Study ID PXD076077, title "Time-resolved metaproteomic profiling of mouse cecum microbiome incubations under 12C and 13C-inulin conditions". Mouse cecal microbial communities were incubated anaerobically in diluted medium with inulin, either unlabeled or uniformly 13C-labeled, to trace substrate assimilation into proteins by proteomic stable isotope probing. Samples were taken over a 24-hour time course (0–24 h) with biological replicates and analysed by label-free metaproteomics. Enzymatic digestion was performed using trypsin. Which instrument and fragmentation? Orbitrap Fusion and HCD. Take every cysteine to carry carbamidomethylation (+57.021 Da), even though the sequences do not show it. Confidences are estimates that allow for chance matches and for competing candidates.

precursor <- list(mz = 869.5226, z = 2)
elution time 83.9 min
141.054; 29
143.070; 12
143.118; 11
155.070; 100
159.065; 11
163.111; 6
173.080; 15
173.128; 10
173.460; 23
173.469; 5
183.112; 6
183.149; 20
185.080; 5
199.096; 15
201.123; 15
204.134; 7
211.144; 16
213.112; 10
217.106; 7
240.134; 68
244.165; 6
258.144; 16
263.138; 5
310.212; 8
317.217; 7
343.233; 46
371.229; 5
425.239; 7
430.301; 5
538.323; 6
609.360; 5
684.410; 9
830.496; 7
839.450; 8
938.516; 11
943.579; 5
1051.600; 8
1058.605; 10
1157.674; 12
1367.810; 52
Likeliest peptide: VTGIPIVDLATEVIIGK
Confidence: 99%
Alternative assignments: nothing close
Chemical formula: C80H140N18O24
Calculated monoisotopic mass: 1737.0288 Da
Precursor mass error: +1.1 ppm
Share of listed intensity explained: 49%
Precursor neutral mass: 1737.031 Da
Peak annotations: 240.134 b3-H2O; 1367.810 y13; 343.233 a4; 258.144 b3; 201.123 b2; 1157.674 y11; 1058.605 y10; 173.128 a2; 684.410 y13²⁺; 310.212 internal PIV; 425.239 internal PIVD; 204.134 y2; 830.496 y8; 317.217 y3; 538.323 internal PIVDL; 183.112 b2-H2O; 609.360 internal PIVDLA; 371.229 b4; 943.579 y9; 430.301 y4